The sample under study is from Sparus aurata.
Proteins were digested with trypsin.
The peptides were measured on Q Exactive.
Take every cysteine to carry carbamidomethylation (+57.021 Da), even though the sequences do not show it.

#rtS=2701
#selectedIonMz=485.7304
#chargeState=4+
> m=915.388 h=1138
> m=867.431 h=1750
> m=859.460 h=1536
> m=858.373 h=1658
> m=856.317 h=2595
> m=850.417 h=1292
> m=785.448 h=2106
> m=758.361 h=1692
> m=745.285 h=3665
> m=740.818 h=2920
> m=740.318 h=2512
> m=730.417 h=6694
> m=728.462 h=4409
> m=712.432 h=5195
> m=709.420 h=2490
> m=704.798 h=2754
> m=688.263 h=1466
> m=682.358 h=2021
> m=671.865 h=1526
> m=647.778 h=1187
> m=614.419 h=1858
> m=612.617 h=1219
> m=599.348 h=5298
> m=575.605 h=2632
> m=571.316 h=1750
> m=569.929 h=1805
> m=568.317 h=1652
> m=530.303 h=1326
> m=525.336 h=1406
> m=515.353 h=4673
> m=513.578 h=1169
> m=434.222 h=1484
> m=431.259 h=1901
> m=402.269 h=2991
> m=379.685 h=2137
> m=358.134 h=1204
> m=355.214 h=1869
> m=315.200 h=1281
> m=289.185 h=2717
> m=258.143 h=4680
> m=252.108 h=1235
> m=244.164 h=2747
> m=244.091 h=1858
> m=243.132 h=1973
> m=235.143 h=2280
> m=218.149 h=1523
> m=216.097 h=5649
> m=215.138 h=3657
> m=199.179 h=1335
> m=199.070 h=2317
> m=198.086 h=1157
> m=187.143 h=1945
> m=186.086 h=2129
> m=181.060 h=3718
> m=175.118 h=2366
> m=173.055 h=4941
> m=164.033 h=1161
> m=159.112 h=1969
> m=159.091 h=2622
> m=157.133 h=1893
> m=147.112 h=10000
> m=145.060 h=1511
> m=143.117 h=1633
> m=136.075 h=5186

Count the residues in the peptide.
It contains 17 residues.

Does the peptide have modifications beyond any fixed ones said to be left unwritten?
Nope.

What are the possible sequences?
1) SQWDRDDGLGQNHNAVK 99%

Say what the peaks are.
[(147.112, "y1"), (159.091, "Imm-W"), (159.112, "y3++"), (198.086, "b2-H2O"), (199.070, "b2-NH3"), (216.097, "b2"), (431.259, "y4"), (434.222, "y8++"), (513.578, "y14+++"), (568.317, "y5"), (575.605, "y15+++"), (682.358, "y6"), (850.417, "y8-NH3"), (867.431, "y8")]

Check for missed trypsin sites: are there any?
1, namely after R5.

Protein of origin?
Calpain-1 catalytic subunit (CAPN1, A0A671V5F1), residues 16 to 32 (other genes whose proteins hold it: 1).

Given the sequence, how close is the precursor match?
Computed m/z 485.7306, giving -0.4 ppm error.

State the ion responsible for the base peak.
The peak at m/z 147.112 belongs to y1, i.e. the last residue (K), charge 1+.